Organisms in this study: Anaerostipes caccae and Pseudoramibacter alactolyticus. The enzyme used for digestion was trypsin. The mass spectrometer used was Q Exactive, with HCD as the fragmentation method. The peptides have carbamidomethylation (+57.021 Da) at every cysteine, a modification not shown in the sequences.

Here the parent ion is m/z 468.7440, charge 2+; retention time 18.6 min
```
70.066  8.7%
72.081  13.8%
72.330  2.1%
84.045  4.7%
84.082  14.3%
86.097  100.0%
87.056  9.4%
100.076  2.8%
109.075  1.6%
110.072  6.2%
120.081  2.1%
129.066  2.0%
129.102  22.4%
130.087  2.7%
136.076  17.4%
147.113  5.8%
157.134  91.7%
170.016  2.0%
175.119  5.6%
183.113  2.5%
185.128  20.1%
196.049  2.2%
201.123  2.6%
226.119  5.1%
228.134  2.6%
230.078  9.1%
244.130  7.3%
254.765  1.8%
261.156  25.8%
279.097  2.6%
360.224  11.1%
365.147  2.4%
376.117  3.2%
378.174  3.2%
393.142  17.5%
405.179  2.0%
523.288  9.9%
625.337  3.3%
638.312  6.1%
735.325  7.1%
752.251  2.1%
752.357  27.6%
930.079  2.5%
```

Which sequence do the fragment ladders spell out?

Precursor record: m/z 468.7440 | charge 2+ | neutral mass 935.473 Da.

The y series is read from the C-terminus and starts from water plus a proton (19.018):
y1 147.113: +128.095 = K
y2 261.156: +114.043 = N
y3 360.224: +99.068 = V
y4 523.288: +163.064 = Y
y5 638.312: +115.024 = D
y6 752.357: +114.045 = N
Taking the last y ion from MH+ leaves 184.12 = a gap consistent with A + L/I

These steps get as far as [184.12 Da]NDYVNK, leaving the gaps open.

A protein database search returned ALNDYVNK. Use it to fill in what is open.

184.12: AL, 184.121 by calculation
The peptide's calculated mass is 935.471 Da.

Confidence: firm, 99%
Annotated peaks: 72.081 [V immonium], 84.082 [K-NH3 immonium], 86.097 [L/I immonium], 87.056 [N immonium], 129.102 [y1-H2O], 130.087 [y1-NH3], 136.076 [Y immonium], 147.113 [y1], 157.134 [a2], 185.128 [b2], 228.134 [int LN], 230.078 [int ND], 244.130 [y2-NH3], 261.156 [y2], 279.097 [int DY], 360.224 [y3], 393.142 [int NDY], 523.288 [y4], 638.312 [y5], 735.325 [y6-NH3], 752.357 [y6]